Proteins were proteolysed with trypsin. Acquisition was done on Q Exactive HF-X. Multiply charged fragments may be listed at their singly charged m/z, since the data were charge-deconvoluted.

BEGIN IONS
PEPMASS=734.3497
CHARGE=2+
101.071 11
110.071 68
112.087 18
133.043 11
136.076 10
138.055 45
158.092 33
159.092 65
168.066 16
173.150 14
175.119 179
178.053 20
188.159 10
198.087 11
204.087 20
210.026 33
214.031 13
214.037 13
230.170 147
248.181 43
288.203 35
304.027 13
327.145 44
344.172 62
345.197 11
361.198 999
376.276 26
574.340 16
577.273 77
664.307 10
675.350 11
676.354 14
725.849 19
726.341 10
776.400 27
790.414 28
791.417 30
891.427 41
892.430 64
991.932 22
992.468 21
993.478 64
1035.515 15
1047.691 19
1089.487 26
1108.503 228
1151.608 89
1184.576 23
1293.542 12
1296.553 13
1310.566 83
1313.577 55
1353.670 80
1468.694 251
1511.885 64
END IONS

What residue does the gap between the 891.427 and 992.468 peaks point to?
The residue mass of threonine (T) is 101.048, which matches the gap of 101.041.

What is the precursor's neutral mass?
1466.685 Da [(m/z − 1.00728) × 2].

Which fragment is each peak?
175.119 y1 +R
361.198 y2 +W
577.273 y4 +TD
675.350 b4
776.400 b5 +T
891.427 b6 +D
992.468 b7 +T
158.092 y1-NH3
344.172 y2-NH3
1089.487 b8-H2O
574.340 internal DK(+229.16)T
112.087 imm(R-NH3)
159.092 imm(W)
230.170 tag ion

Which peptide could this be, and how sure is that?
DSDK(+229.16)TDTDWR - 99%

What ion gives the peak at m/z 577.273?
The ion at m/z 577.273 is y4, corresponding to the last 4 residues (TDWR), charge 1+.

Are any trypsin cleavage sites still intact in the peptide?
Cleavage was missed after K4, for a total of 1.

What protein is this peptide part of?
Eukaryotic translation initiation factor 4B (EIF4B, P23588), residues 191 to 200.